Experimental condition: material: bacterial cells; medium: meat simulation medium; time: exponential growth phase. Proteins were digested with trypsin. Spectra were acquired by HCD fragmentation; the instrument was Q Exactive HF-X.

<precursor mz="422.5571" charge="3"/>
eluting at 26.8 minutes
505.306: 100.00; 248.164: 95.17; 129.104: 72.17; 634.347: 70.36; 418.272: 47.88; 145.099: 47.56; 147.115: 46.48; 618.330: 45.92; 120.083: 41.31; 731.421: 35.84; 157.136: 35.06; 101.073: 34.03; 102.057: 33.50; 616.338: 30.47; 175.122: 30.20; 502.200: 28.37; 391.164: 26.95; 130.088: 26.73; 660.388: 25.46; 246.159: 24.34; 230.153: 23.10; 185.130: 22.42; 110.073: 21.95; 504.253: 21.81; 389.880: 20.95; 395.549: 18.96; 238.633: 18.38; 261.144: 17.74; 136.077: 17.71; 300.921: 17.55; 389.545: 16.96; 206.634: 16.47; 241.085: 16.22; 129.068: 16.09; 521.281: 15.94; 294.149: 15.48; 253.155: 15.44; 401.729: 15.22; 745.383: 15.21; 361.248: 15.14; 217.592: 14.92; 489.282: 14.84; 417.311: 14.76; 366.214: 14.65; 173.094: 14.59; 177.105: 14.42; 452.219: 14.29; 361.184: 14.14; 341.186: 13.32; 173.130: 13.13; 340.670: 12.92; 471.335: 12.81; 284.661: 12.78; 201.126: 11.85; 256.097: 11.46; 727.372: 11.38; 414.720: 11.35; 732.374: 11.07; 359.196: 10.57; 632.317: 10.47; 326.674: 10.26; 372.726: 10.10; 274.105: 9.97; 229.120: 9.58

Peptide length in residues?
A total of 11 residues.

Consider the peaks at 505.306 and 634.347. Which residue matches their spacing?
Between the peaks lies a gap of 129.041, matching glutamate (E), for which the residue mass is 129.043.

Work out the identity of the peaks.
147.115,y1+
248.164,y2+
361.248,y3+
418.272,y4+
505.306,y5+
253.155,y5++
634.347,y6+
391.164,b3+
504.253,b4+
632.317,b5+
129.104,y1-H2O+
130.088,y1-NH3+
230.153,y2-H2O+
201.126,y4-NH3++
616.338,y6-H2O+
745.383,y7-NH3+
256.097,internal-ESG-H2O
274.105,internal-ESG
359.196,internal-SGIT
101.073,imm(Q)
102.057,imm(E)

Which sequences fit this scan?
M(+15.99)KDLQESGITK, 99%

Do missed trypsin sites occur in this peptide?
Cleavage did not occur after K2; the total is 1.